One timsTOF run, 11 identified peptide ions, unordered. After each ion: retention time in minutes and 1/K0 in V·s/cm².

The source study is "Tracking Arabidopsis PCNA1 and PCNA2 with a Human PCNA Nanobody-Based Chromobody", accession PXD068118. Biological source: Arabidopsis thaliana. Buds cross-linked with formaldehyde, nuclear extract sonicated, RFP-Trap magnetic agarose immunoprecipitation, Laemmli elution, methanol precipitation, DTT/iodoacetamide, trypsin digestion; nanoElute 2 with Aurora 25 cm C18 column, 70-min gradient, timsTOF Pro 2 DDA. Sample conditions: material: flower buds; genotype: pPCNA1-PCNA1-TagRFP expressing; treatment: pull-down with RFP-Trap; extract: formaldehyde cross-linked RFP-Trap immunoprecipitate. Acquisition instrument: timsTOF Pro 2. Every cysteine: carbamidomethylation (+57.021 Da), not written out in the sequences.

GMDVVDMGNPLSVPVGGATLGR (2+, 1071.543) RT 69.3 min; 1/K0 = 1.209
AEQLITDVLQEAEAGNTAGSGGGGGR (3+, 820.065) RT 66.1 min; 1/K0 = 1.045
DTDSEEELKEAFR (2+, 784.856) RT 32.4 min; 1/K0 = 1.041
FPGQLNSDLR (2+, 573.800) RT 32.8 min; 1/K0 = 0.918
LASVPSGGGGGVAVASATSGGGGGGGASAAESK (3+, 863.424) RT 25.9 min; 1/K0 = 1.133
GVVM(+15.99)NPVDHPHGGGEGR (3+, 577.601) RT 12.8 min; 1/K0 = 0.838
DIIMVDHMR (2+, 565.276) RT 34.6 min; 1/K0 = 0.903
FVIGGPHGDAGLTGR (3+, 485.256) RT 32.4 min; 1/K0 = 0.796
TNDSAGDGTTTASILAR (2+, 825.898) RT 27.0 min; 1/K0 = 1.032
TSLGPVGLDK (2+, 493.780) RT 30.5 min; 1/K0 = 0.826
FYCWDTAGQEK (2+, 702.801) RT 31.2 min; 1/K0 = 0.960